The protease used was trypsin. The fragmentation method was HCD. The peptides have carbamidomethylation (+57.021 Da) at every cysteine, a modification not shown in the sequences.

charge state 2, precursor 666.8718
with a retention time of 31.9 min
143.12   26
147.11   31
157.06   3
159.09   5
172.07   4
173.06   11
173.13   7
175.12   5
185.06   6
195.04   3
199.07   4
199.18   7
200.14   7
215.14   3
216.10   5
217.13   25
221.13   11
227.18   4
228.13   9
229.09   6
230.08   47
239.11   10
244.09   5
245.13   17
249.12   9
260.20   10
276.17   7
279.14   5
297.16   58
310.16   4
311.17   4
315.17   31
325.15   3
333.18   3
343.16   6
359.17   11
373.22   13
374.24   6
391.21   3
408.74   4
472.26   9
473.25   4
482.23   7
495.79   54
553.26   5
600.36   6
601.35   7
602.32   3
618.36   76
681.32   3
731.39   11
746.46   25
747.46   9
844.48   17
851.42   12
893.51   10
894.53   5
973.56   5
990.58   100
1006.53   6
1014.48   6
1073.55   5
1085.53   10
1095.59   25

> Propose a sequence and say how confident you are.
GDGIPFKPFNIK
Probability correct: 99%

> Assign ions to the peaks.
147.11 -> y1, 173.06 -> b2, 200.14 -> int. NI-CO, 217.13 -> int. PF-CO, 228.13 -> int. NI, 230.08 -> b3, 245.13 -> int. PF, 260.20 -> y2, 276.17 -> int. FK, 315.17 -> a4, 325.15 -> b4-H2O, 343.16 -> b4, 359.17 -> int. PFN, 373.22 -> int. PFK, 374.24 -> y3, 472.26 -> int. PFNI, 495.79 -> y8^2, 618.36 -> y5, 731.39 -> int. PFKPFN, 746.46 -> y6, 973.56 -> y8-NH3, 990.58 -> y8, 1073.55 -> b10